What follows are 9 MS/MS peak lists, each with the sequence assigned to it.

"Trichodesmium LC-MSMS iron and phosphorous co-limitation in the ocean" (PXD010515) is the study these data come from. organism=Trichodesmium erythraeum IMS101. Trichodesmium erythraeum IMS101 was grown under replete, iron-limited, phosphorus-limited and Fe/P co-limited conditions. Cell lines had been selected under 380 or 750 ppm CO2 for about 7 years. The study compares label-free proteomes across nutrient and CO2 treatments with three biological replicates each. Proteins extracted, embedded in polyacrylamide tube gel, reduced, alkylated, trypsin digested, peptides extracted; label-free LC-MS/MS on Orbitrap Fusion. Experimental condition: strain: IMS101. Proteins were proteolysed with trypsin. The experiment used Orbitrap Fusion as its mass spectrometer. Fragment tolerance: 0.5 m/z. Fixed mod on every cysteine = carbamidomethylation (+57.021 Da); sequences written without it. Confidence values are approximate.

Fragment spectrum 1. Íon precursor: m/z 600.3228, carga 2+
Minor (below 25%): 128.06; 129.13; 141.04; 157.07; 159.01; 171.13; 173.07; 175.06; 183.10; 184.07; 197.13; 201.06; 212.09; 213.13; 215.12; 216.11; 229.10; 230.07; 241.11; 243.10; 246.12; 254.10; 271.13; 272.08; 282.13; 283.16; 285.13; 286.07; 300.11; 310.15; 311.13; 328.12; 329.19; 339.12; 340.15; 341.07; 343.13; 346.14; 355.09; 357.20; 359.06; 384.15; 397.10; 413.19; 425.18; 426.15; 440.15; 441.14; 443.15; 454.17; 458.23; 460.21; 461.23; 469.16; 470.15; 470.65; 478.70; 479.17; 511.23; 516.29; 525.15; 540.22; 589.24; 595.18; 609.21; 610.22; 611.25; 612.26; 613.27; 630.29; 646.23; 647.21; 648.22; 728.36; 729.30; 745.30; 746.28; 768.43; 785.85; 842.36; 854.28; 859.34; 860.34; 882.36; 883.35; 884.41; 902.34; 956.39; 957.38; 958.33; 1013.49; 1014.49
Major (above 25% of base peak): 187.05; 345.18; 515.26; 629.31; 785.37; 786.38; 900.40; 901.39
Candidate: GEIDGVNGIVAR (99%)
Theoretical neutral mass: 1198.6306 Da | Bonds covered: 10 of 11 | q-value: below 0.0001
Fragment matches: {"157.07": "y(1)-H2O", "159.01": "a(2)", "175.06": "y(1)", "187.05": "b(2)", "229.10": "y(2)-NH3", "246.12": "y(2)", "272.08": "a(3)", "282.13": "b(3)-H2O", "300.11": "b(3)", "328.12": "y(3)-NH3", "345.18": "y(3)", "397.10": "b(4)-H2O", "454.17": "b(5)-H2O", "458.23": "y(4)", "515.26": "y(5)", "516.29": "y(5) 13C", "612.26": "y(6)-NH3", "613.27": "y(6)-NH3 13C", "629.31": "y(6)", "630.29": "y(6) 13C", "728.36": "y(7)", "729.30": "y(7) 13C", "785.37": "y(8)", "883.35": "y(9)-NH3", "884.41": "y(9)-NH3 13C", "900.40": "y(9)", "901.39": "y(9) 13C", "1013.49": "y(10)", "1014.49": "y(10) 13C"}

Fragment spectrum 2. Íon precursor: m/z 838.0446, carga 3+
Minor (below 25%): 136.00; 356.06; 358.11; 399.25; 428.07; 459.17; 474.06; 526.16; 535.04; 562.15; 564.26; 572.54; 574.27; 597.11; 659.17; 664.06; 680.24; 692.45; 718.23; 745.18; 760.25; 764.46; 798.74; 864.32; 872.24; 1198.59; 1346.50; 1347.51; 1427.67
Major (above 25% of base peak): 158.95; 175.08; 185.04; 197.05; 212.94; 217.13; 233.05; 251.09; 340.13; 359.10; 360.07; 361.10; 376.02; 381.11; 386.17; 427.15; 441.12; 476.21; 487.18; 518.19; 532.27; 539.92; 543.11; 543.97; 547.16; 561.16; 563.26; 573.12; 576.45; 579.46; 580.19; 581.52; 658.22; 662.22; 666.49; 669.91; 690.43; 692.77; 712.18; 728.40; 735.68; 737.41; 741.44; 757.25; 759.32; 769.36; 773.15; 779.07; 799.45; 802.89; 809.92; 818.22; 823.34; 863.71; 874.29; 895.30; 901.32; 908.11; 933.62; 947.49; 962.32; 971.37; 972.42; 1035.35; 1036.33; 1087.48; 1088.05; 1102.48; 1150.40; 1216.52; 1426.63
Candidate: IVVDDPFNSDPYDPDLM(+15.99)SDSVR (90%)
Theoretical neutral mass: 2511.1112 Da | Bonds covered: 9 of 21 | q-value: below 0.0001
Fragment matches: {"136.00": "immonium Y", "175.08": "y(1)", "185.04": "a(2)", "361.10": "y(3)", "399.25": "a(4)", "427.15": "b(4)", "459.17": "y(4)-NH3", "476.21": "y(4)", "563.26": "y(5)", "779.07": "b(14)-H2O++", "823.34": "y(7)", "863.71": "y(15)++", "1035.35": "y(9)", "1102.48": "b(10)", "1150.40": "y(10) or y(20)++"}

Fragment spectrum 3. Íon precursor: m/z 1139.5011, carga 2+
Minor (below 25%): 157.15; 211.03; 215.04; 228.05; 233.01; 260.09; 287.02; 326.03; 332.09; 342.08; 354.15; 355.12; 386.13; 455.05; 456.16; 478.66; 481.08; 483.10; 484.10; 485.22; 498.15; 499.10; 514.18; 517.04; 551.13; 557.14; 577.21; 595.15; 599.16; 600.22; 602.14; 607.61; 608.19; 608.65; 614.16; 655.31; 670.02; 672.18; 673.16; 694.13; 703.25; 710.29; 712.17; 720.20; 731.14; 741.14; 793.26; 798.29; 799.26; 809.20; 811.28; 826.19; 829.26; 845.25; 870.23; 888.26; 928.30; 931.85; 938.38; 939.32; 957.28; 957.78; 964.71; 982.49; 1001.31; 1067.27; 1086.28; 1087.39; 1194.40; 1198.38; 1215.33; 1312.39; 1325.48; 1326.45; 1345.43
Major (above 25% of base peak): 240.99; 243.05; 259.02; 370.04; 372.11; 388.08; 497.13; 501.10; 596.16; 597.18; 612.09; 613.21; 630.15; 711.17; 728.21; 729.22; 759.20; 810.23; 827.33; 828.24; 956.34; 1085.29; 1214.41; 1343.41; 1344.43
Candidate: QVDGNVDVEEEELEEEMAIT (99%)
Theoretical neutral mass: 2276.9842 Da | Bonds covered: 10 of 19 | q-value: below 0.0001
Fragment matches: {"211.03": "b(2)-NH3", "215.04": "y(2)-H2O", "228.05": "b(2)", "233.01": "y(2)", "326.03": "b(3)-NH3", "372.11": "a(4)", "497.13": "b(5)-NH3", "498.15": "b(5)-NH3 13C", "514.18": "b(5)", "595.15": "b(6)-H2O", "596.16": "b(6)-NH3", "597.18": "b(6)-NH3 13C", "613.21": "b(6)", "710.29": "b(7)-H2O", "711.17": "b(7)-NH3", "712.17": "b(7)-NH3 13C", "728.21": "b(7)", "809.20": "b(8)-H2O", "810.23": "b(8)-NH3", "811.28": "b(8)-NH3 13C", "827.33": "b(8)", "928.30": "a(9)", "938.38": "b(9)-H2O", "956.34": "b(9)", "957.28": "b(9) 13C", "1067.27": "b(10)-H2O", "1085.29": "b(10)", "1086.28": "b(10) 13C", "1214.41": "b(11)", "1215.33": "b(11) 13C", "1325.48": "b(12)-H2O", "1326.45": "b(12)-NH3", "1343.41": "b(12)", "1344.43": "b(12) 13C"}

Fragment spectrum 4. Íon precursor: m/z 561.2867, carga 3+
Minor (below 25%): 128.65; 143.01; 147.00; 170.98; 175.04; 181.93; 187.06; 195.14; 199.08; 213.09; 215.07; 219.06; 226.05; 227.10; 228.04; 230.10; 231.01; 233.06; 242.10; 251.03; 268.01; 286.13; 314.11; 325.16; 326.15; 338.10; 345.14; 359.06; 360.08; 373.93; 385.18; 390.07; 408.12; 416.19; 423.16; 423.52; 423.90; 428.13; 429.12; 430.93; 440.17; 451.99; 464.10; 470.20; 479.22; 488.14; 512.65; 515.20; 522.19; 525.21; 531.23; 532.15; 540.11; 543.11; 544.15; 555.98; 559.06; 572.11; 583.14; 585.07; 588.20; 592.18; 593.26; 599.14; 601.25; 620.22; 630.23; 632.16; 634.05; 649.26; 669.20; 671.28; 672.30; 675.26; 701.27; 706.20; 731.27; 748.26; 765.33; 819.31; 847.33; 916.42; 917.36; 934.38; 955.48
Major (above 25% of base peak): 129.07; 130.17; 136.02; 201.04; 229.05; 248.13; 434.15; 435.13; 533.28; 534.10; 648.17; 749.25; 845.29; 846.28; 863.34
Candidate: LKVEMFANTDVGETK (99%)
Theoretical neutral mass: 1680.8393 Da | Bonds covered: 12 of 14 | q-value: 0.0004
Fragment matches: {"129.07": "y(1)-H2O", "147.00": "y(1)", "231.01": "y(2)-NH3", "242.10": "b(2)", "248.13": "y(2)", "360.08": "y(3)-NH3", "434.15": "y(4)", "435.13": "y(4) 13C", "470.20": "b(4)", "515.20": "y(5)-H2O", "533.28": "y(5)", "534.10": "y(5) 13C", "601.25": "b(5)", "630.23": "y(6)-H2O", "648.17": "y(6)", "649.26": "y(6) 13C", "671.28": "y(12)++", "731.27": "b(6)-NH3 or y(7)-H2O", "748.26": "b(6)", "749.25": "y(7)", "819.31": "b(7)", "863.34": "y(8)", "934.38": "y(9)"}

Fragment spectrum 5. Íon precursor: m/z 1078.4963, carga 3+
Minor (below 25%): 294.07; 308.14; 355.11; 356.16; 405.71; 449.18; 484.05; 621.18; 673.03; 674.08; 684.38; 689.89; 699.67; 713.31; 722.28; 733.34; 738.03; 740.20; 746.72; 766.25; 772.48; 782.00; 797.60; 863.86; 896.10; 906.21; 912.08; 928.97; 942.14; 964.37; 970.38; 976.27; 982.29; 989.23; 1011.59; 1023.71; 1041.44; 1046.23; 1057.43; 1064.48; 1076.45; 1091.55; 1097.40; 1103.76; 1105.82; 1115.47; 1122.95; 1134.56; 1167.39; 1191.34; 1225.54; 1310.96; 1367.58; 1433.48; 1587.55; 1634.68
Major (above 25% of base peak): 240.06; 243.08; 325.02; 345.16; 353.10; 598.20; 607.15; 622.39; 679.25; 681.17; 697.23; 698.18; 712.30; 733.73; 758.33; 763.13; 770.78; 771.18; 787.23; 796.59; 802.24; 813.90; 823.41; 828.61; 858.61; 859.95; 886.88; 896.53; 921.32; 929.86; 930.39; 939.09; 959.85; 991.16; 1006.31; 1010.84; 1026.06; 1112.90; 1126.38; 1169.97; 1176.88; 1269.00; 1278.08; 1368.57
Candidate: (-17.03)-QQLENTANTDYNPQHEEIDNLANHVQSK (90%)
Theoretical neutral mass: 3232.4657 Da | Bonds covered: 11 of 27 | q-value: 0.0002
Fragment matches: {"240.06": "b(2)", "325.02": "a(3)", "345.16": "y(3)-NH3", "353.10": "b(3)", "598.20": "y(5)", "679.25": "b(6)-H2O", "684.38": "y(12)++", "697.23": "b(6)", "712.30": "y(6)", "713.31": "y(6) 13C", "766.25": "y(7)-NH3", "896.53": "y(8)", "929.86": "y(16)++", "1112.90": "b(19)++", "1126.38": "y(19)++", "1169.97": "b(20)++", "1176.88": "y(20)++", "1269.00": "y(22)++", "1367.58": "y(12)"}

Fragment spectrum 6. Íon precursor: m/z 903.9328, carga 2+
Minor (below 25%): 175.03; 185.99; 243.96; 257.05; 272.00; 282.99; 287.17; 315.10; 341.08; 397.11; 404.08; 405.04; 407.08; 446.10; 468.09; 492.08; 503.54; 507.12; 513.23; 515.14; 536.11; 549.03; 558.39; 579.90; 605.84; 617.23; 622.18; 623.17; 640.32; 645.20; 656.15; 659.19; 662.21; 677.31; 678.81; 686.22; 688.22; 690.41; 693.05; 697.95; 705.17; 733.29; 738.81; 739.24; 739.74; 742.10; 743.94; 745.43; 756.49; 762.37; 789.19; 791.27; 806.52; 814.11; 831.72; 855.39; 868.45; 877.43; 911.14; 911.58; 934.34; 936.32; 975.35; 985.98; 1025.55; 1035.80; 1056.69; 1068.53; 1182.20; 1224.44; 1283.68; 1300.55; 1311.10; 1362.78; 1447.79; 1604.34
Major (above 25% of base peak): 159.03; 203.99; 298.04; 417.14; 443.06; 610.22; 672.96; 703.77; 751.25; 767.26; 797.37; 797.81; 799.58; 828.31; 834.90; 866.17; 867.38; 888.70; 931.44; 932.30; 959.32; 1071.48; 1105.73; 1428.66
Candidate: WQAGQTGFPLVDANM(+15.99)R (90%)
Theoretical neutral mass: 1805.8519 Da | Bonds covered: 6 of 15 | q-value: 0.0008
Fragment matches: {"175.03": "y(1)", "287.17": "a(2)", "298.04": "b(2)-NH3", "315.10": "b(2)", "443.06": "b(4)", "507.12": "y(4)", "622.18": "y(5)", "931.44": "y(8)", "1068.53": "b(10)-H2O", "1283.68": "b(12)-NH3", "1300.55": "b(12)"}

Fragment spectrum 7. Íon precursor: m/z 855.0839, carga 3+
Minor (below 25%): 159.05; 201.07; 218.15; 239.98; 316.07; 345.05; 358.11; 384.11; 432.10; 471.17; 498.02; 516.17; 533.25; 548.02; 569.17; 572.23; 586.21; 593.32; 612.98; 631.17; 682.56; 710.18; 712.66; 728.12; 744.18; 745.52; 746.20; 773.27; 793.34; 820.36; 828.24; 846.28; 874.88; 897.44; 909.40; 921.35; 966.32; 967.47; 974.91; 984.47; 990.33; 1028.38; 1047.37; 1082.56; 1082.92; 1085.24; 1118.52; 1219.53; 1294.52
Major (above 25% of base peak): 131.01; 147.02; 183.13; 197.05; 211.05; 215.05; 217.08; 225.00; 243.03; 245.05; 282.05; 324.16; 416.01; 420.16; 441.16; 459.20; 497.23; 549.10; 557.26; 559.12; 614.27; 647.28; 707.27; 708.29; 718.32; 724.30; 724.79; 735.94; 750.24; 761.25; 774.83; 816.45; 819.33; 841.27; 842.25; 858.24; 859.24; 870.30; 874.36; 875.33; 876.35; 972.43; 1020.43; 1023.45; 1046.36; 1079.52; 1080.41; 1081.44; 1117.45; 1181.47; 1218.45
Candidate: NNSSQCALIPFITAGDPDLETTAK (99%)
Theoretical neutral mass: 2562.2272 Da | Bonds covered: 9 of 23 | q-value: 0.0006
Fragment matches: {"147.02": "y(1)", "201.07": "a(2) or y(2)-NH3", "211.05": "b(2)-H2O or y(4)++", "316.07": "b(3)", "420.16": "y(4)", "549.10": "y(5)", "744.18": "b(7)-H2O", "874.36": "y(8)", "1028.38": "y(10)-H2O", "1046.36": "y(10)", "1047.37": "y(10) 13C", "1085.24": "b(10)", "1117.45": "y(11)", "1118.52": "y(11) 13C", "1218.45": "y(12)", "1219.53": "y(12) 13C"}

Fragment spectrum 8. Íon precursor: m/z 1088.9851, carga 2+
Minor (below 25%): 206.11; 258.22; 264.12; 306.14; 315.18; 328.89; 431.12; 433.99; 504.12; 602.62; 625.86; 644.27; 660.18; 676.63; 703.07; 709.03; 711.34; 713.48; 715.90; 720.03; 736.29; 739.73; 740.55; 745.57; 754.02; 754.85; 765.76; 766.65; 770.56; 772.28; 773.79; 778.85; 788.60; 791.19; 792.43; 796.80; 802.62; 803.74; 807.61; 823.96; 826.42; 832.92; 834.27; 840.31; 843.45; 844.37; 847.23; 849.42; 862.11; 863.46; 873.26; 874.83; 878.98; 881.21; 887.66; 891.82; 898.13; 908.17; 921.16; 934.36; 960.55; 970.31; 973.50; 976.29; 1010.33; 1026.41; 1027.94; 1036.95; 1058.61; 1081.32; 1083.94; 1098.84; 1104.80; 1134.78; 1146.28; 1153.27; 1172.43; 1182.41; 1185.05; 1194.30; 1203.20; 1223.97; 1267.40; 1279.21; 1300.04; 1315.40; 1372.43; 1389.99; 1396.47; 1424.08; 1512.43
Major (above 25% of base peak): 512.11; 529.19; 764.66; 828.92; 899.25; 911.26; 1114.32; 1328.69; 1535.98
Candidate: FTGVVYNEM(+15.99)NGAFSDPEQR (90%)
Theoretical neutral mass: 2175.9531 Da | Bonds covered: 6 of 18 | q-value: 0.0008
Fragment matches: {"306.14": "b(3)", "504.12": "b(5)", "512.11": "y(4)-NH3", "529.19": "y(4)", "644.27": "y(5)", "1267.40": "y(11)", "1396.47": "y(12)"}

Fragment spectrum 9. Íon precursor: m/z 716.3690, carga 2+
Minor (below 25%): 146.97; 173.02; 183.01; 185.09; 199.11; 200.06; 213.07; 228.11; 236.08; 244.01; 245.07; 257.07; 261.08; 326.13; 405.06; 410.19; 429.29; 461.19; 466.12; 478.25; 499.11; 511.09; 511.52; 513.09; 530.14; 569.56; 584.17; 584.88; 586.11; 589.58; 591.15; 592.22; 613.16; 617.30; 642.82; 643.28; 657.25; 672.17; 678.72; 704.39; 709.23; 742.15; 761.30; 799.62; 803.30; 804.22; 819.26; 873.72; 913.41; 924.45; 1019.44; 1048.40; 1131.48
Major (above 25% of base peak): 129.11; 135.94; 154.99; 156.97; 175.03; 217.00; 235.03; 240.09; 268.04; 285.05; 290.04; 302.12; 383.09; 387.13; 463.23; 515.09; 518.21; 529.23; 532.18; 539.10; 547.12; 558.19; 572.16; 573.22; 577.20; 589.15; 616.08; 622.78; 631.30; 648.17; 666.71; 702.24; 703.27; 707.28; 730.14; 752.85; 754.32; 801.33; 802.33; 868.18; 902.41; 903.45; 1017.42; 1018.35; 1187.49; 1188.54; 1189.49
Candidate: FPGIDTVLGPEMR (99%)
Theoretical neutral mass: 1430.7228 Da | Bonds covered: 10 of 12 | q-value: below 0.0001
Fragment matches: {"175.03": "y(1)", "217.00": "a(2)", "245.07": "b(2)", "302.12": "b(3)", "387.13": "a(4)", "530.14": "b(5)", "532.18": "y(4)", "589.15": "y(5)", "613.16": "b(6)-H2O", "631.30": "b(6)", "642.82": "y(12)++", "702.24": "y(6)", "703.27": "y(6) 13C", "707.28": "p-H2O++", "801.33": "y(7)", "802.33": "y(7) 13C", "902.41": "y(8)", "903.45": "y(8) 13C", "1017.42": "y(9)", "1187.49": "y(11)", "1188.54": "y(11) 13C"}